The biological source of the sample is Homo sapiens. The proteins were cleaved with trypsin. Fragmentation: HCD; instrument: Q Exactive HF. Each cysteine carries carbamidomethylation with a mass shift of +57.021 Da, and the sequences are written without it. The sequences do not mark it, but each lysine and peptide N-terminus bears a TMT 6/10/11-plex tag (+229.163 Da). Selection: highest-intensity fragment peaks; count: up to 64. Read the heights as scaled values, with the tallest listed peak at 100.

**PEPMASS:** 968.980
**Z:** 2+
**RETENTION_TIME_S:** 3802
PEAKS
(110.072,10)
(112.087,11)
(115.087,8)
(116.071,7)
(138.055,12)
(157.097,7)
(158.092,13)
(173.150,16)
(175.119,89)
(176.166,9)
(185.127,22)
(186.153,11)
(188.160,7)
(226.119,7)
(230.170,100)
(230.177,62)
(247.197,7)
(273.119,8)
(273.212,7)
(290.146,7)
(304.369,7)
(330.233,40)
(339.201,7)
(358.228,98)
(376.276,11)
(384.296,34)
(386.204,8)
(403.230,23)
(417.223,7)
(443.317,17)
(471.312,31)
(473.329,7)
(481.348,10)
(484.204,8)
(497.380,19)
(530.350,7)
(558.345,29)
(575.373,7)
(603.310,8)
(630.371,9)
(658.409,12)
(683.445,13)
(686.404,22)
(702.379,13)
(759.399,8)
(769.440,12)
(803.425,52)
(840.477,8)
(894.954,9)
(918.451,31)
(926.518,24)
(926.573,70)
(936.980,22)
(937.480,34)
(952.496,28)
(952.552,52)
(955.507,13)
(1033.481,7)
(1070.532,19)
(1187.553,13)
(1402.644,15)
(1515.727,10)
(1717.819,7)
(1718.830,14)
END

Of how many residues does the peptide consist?
Number of residues: 15.

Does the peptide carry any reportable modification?
Yes, modified as follows: oxidation on M5.

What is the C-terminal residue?
R = arginine.

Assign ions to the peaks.
m/z 112.087: Imm-R-NH3
m/z 158.092: y1-NH3
m/z 175.119: y1
m/z 230.170: whole tag
m/z 273.119: y2-NH3
m/z 290.146: y2
m/z 330.233: a1
m/z 358.228: b1
m/z 386.204: y3-NH3
m/z 403.230: y3
m/z 443.317: a2
m/z 471.312: b2
m/z 530.350: a3
m/z 558.345: b3
m/z 603.310: y5
m/z 658.409: a4
m/z 686.404: b4
m/z 702.379: y6
m/z 769.440: b5-CH4SO
m/z 803.425: y7
m/z 840.477: b6-CH4SO
m/z 918.451: y8
m/z 936.980: prec-CH4SO^2
m/z 937.480: prec-CH4SO^2 13C
m/z 955.507: b7-CH4SO
m/z 1033.481: y9
m/z 1070.532: b8-CH4SO
m/z 1187.553: y11-CH4SO
m/z 1402.644: y13-CH4SO
m/z 1515.727: y14-CH4SO

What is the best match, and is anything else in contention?
QISQM[Oxidation]ADDTVAELDR (high, 99%)

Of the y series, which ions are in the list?
y1, y2, y3, y5, y6, y7, y8 and y9.